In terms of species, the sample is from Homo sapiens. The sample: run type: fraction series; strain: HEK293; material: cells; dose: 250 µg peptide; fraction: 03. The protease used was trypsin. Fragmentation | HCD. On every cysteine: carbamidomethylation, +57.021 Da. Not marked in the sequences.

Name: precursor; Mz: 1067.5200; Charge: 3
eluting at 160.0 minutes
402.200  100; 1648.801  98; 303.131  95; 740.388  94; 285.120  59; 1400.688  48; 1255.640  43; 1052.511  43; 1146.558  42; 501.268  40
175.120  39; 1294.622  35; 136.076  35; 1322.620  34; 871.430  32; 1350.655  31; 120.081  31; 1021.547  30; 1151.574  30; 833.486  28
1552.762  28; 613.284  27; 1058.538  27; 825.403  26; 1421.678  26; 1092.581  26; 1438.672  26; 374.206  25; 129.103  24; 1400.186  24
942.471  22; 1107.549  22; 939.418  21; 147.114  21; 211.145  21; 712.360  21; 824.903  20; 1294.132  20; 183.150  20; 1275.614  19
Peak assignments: 120.08 (imm. F); 136.08 (imm. Y); 175.12 (y1); 183.15 (internal PI-CO); 211.15 (internal PI); 285.12 (b3-H2O); 303.13 (b3); 374.21 (a4); 402.20 (b4); 501.27 (b5); 740.39 (y6); 824.90 (y14²⁺); 825.40 (y14²⁺ 13C); 871.43 (y7); 942.47 (y8); 1146.56 (y10); 1350.66 (y25²⁺); 1400.19 (y26²⁺); 1400.69 (y26²⁺ 13C); 1438.67 (y12); 1552.76 (b16); 1648.80 (y14)
Best match: [+43.0058]-TTGVVLDSGDGVTHAVPIYEGFAMPHSIMR (prob. 90%)
PTMs: carbamylation on the N-terminus; Formula: C140H218N38O44S2; Calculated mass: 3199.5431 Da; Mass error: -1.5 ppm; Intensity explained: 66%; Bond coverage: 10 of 29; Precursor neutral mass: 3199.538 Da